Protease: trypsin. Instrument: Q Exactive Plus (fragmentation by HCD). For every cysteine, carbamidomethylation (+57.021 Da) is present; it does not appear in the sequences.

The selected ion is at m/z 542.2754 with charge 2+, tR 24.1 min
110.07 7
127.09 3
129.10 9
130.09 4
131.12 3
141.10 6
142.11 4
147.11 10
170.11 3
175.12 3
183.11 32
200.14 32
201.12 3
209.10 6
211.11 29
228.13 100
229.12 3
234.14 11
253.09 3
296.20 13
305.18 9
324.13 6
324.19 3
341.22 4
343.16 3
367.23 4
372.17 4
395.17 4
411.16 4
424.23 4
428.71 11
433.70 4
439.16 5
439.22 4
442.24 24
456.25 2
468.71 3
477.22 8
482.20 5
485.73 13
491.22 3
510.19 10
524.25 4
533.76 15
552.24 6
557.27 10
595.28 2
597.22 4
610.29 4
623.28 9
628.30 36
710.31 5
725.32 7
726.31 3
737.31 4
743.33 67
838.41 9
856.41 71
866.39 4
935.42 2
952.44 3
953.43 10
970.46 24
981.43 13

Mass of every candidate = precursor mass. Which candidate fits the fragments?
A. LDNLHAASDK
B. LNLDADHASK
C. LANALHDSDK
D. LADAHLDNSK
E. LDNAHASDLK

Answer: B
Matched b and y ion counts: 7 for A, 15 for B, 3 for C, 4 for D and 5 for E.

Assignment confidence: confident
Assignments: {"y1": 147.11, "y2": 234.14, "y3": 305.18, "y4": 442.24, "y5": 557.27, "y6": 628.30, "y7": 743.33, "y7^2+": 372.17, "y8": 856.41, "y8^2+": 428.71, "y9": 970.46, "y9^2+": 485.73, "b2": 228.13, "b3": 341.22, "b4": 456.25, "y1-H2O": 129.10, "y1-NH3": 130.09, "y4-H2O": 424.23, "y6-H2O": 610.29, "y7-H2O": 725.32, "y8-H2O": 838.41, "y9-H2O": 952.44, "y9-NH3": 953.43, "y9-NH3^2+": 477.22, "b2-NH3": 211.11, "b3-NH3": 324.19, "b4-NH3": 439.22, "a2": 200.14, "precursor-NH3^2+": 533.76, "int(LD-CO)": 201.12, "int(HA)": 209.10, "int(LD)": 229.12, "int(DH)": 253.09, "int(ADH)": 324.13, "int(NLD)": 343.16, "int(ADHA)": 395.17, "int(DHAS)": 411.16, "int(DADH)": 439.16, "H immonium": 110.07}